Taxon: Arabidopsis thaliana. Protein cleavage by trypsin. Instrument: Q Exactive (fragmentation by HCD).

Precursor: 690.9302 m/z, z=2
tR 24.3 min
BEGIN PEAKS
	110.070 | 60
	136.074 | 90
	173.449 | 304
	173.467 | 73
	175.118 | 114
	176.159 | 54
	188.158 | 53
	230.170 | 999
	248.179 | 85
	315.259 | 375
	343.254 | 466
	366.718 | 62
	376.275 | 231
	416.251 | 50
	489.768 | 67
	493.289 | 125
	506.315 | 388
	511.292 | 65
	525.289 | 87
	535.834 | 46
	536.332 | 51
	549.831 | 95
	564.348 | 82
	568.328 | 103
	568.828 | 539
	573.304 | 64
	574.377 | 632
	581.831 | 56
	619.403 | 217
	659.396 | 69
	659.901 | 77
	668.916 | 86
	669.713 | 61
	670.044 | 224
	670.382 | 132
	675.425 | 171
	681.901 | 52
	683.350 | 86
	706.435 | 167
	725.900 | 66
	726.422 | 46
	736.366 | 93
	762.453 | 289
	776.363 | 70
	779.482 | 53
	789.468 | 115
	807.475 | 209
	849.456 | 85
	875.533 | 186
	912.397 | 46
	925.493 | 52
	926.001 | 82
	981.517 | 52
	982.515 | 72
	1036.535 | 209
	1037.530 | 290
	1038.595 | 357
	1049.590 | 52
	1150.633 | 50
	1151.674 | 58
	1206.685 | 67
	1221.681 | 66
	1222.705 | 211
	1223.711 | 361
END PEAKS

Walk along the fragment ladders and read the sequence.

The precursor ion (m/z 690.9302, charge 2+) has a neutral mass of 1379.846 Da.

With water plus a proton (19.018) as the starting point, the y ladder from the C-terminus reads:
y1 376.275: +357.257 = K(+229.16)
y3 574.377: +198.102 = tentatively P + T, order unknown
y4 675.425: +101.048 = T
y5 762.453: +87.028 = S
y6 875.533: +113.080 = L/I
y7 1038.595: +163.062 = Y
What is left from the last y ion to MH+: 342.26 = L/I with the terminal +229.16

b ladder (N-terminus first), start = proton (1.007):
b1 343.254: +342.247 = L/I with the terminal +229.16
b2 506.315: +163.061 = Y
b3 619.403: +113.088 = L/I
b4 706.435: +87.032 = S
b5 807.475: +101.040 = T
What is left from the last b ion to MH+ less water: 555.37 = a gap that this step does not resolve

Putting the steps together: (+229.16)-LYLST{198.102}K(+229.16). This is not a full sequence. Read L as L or I.

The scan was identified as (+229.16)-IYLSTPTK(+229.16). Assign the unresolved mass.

- PT: calculated 198.100, observed 198.102
Peptide mass: 1379.843 Da (calculated).

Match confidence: 99%
Fragment matches:
376.275 y1
574.377 y3
675.425 y4
762.453 y5
875.533 y6
1038.595 y7
343.254 b1
506.315 b2
619.403 b3
706.435 b4
807.475 b5
511.292 y7-NH3^2
789.468 b5-H2O
315.259 a1
779.482 a5
136.074 imm Y
230.170 tag ion